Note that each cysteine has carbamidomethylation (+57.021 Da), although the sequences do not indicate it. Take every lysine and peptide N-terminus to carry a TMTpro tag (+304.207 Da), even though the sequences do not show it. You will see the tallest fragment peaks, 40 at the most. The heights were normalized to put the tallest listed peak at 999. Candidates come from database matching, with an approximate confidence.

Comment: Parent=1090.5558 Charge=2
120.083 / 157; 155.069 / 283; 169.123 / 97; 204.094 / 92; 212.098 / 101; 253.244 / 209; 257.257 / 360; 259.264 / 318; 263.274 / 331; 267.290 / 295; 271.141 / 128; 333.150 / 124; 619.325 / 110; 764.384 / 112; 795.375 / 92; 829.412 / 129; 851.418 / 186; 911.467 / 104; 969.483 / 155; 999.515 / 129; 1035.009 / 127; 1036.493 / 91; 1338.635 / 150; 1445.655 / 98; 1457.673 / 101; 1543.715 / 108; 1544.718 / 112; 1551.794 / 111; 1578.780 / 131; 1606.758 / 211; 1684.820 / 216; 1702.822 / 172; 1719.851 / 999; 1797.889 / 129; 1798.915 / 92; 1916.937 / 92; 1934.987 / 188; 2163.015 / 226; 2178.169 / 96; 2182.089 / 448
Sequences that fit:
#1 IWCFGPDGTGPNILTDI	weak
Observed mass: 2179.097 Da
Fragment assignments:
120.083 / 157 (imm F); 155.069 / 283 (?); 169.123 / 97 (?); 204.094 / 92 (?); 212.098 / 101 (?); 253.244 / 209 (?); 257.257 / 360 (?); 259.264 / 318 (?); 263.274 / 331 (?); 267.290 / 295 (?); 271.141 / 128 (?); 333.150 / 124 (?); 619.325 / 110 (?); 764.384 / 112 (?); 795.375 / 92 (?); 829.412 / 129 (?); 851.418 / 186 (?); 911.467 / 104 (b4); 969.483 / 155 (?); 999.515 / 129 (?); 1035.009 / 127 (?); 1036.493 / 91 (?); 1338.635 / 150 (b9); 1445.655 / 98 (?); 1457.673 / 101 (?); 1543.715 / 108 (?); 1544.718 / 112 (?); 1551.794 / 111 (?); 1578.780 / 131 (?); 1606.758 / 211 (b12); 1684.820 / 216 (?); 1702.822 / 172 (b13-17); 1719.851 / 999 (b13); 1797.889 / 129 (?); 1798.915 / 92 (?); 1916.937 / 92 (b15-17); 1934.987 / 188 (?); 2163.015 / 226 (?); 2178.169 / 96 (?); 2182.089 / 448 (?)

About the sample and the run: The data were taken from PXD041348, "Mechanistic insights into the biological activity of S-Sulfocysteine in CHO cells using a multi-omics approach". Organism: Cricetulus griseus. Recorded for this sample: run type: fraction series; strain: CHO-K1 GS; material: cells; extract: tryptic peptides, high pH reversed-phase fraction; fraction: fraction 3. Enzymatic digestion was performed using trypsin. The mass spectrometer was timsTOF Pro.